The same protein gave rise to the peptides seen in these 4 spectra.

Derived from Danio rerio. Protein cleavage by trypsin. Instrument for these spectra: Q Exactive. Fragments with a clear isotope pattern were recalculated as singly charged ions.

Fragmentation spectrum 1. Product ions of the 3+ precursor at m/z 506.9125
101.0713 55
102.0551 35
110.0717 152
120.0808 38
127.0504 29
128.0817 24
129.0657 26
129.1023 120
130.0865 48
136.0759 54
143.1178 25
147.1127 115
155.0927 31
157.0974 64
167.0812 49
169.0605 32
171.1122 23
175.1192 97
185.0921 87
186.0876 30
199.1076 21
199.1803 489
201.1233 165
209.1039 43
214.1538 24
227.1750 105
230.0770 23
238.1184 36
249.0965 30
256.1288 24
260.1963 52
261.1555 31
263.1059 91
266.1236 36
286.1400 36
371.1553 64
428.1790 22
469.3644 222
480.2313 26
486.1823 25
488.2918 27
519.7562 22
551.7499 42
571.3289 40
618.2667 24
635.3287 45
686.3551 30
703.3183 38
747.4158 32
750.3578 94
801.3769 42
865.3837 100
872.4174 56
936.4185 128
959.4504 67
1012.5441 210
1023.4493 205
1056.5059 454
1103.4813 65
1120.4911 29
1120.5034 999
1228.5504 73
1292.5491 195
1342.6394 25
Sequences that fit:
1) ILGDPSADDM(+15.99)ANKR: 99%
Peak assignments:
175.1192 y(1)+
488.2918 y(4)+
635.3287 y(5)+
750.3578 y(6)+
865.3837 y(7)+
936.4185 y(8)+
1023.4493 y(9)+
1120.5034 y(10)+
618.2667 y(11)++
1292.5491 y(12)+
703.3183 y(13)++
227.1750 b(2)+
571.3289 y(5)-CH4SO+
686.3551 y(6)-CH4SO+
872.4174 y(8)-CH4SO+
959.4504 y(9)-CH4SO+
1056.5059 y(10)-CH4SO+
1103.4813 y(10)-NH3+
551.7499 y(10)-H2O++
1228.5504 y(12)-CH4SO+
199.1803 a(2)+
143.1178 int(LG-CO)
157.0974 int(PS-CO)
167.0812 int(PS-H2O)
171.1122 int(LG)
185.0921 int(PS)
186.0876 int(AN)
238.1184 int(PSA-H2O)
256.1288 int(PSA)
286.1400 int(LGD)
371.1553 int(DPSA)
486.1823 int(PSADD)

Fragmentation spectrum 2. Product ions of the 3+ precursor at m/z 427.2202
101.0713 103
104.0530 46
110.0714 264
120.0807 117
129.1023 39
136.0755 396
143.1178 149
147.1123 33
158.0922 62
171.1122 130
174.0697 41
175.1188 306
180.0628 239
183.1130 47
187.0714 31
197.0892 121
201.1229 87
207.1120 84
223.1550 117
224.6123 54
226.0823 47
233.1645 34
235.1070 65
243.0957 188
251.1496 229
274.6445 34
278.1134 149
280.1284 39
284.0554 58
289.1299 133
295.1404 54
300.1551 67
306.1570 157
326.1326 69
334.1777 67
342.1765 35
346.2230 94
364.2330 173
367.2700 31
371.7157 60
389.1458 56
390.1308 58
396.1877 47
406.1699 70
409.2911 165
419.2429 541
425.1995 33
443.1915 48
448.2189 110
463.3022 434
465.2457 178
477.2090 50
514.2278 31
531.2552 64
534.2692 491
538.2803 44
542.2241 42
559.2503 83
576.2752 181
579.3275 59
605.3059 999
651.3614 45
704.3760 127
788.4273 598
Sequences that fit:
1) VAYNQVADIMR: 99%
Peak assignments:
175.1188 y(1)+
306.1570 y(2)+
419.2429 y(3)+
534.2692 y(4)+
605.3059 y(5)+
704.3760 y(6)+
171.1122 b(2)+
334.1777 b(3)+
448.2189 b(4)+
576.2752 b(5)+
158.0922 y(1)-NH3+
289.1299 y(2)-NH3+
559.2503 b(5)-NH3+
143.1178 a(2)+
187.0714 int(AD)
207.1120 int(AY-CO)
235.1070 int(AY)
278.1134 int(YN)
300.1551 int(ADI)
342.1765 int(NQV)
406.1699 int(YNQ)
477.2090 int(AYNQ)
101.0713 Q immonium
104.0530 M immonium
136.0755 Y immonium

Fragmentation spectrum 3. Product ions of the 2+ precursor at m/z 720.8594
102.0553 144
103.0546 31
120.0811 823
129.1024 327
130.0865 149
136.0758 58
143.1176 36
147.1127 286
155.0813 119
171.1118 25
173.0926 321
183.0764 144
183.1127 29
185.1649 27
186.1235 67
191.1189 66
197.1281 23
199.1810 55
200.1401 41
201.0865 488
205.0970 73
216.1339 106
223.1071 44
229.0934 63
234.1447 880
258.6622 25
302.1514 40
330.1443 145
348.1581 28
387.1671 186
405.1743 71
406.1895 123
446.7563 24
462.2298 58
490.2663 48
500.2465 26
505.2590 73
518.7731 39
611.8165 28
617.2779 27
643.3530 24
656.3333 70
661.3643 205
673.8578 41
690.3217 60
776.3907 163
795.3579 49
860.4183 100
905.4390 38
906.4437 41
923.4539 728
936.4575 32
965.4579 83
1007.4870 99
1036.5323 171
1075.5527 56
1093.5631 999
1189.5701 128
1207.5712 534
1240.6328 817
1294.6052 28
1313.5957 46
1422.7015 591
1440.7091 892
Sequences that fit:
1) EAFGLFDRVGDSK: 99%
Peak assignments:
147.1127 y(1)+
234.1447 y(2)+
406.1895 y(4)+
505.2590 y(5)+
661.3643 y(6)+
776.3907 y(7)+
923.4539 y(8)+
462.2298 y(8)++
1036.5323 y(9)+
518.7731 y(9)++
1093.5631 y(10)+
1240.6328 y(11)+
656.3333 y(12)++
201.0865 b(2)+
348.1581 b(3)+
405.1743 b(4)+
936.4575 b(8)+
1207.5712 b(11)+
1294.6052 b(12)+
129.1024 y(1)-H2O+
130.0865 y(1)-NH3+
216.1339 y(2)-H2O+
643.3530 y(6)-H2O+
905.4390 y(8)-H2O+
906.4437 y(8)-NH3+
1075.5527 y(10)-H2O+
611.8165 y(11)-H2O++
183.0764 b(2)-H2O+
330.1443 b(3)-H2O+
387.1671 b(4)-H2O+
500.2465 b(5)-H2O+
1189.5701 b(11)-H2O+
102.0553 a(1)+
173.0926 a(2)+
1440.7091 parent+
143.1176 int(GL-CO)
171.1118 int(GL)
205.0970 int(FG)
120.0811 F immonium

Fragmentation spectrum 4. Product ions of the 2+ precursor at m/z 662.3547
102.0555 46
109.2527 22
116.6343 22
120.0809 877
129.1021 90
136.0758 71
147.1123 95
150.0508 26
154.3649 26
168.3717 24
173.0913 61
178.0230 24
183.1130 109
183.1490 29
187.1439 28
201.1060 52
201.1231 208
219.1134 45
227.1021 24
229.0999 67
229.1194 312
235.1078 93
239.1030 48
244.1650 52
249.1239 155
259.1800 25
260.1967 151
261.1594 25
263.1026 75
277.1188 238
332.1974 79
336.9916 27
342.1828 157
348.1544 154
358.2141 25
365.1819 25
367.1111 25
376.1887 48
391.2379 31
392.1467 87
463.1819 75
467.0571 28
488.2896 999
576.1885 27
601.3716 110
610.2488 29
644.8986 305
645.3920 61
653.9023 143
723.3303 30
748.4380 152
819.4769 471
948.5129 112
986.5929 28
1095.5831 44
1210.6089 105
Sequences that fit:
1) IDFEAFLPMLK: 99%
Peak assignments:
147.1123 y(1)+
260.1967 y(2)+
391.2379 y(3)+
488.2896 y(4)+
601.3716 y(5)+
748.4380 y(6)+
819.4769 y(7)+
948.5129 y(8)+
1095.5831 y(9)+
1210.6089 y(10)+
229.1194 b(2)+
376.1887 b(3)+
723.3303 b(6)+
129.1021 y(1)-H2O+
201.1231 a(2)+
201.1060 int(PM-CO)
219.1134 int(AF)
229.0999 int(PM)
235.1078 int(DF-CO)
249.1239 int(FE-CO)
261.1594 int(FL)
263.1026 int(DF)
277.1188 int(FE)
332.1974 int(AFL)
342.1828 int(LPM)
348.1544 int(FEA)
358.2141 int(FLP)
392.1467 int(DFE)
463.1819 int(DFEA)
102.0555 E immonium
120.0809 F immonium

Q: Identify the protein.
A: Fast skeletal muscle myosin light polypeptide 3 (mylz3, Q9I8U7).

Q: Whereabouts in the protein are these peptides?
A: EAFGLFDRVGDSK (15-27), VAYNQVADIMR (28-38), ILGDPSADDMANKR (52-65), IDFEAFLPMLK (66-76).

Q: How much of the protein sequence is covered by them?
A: 32% of the protein: 49 of 151 residues.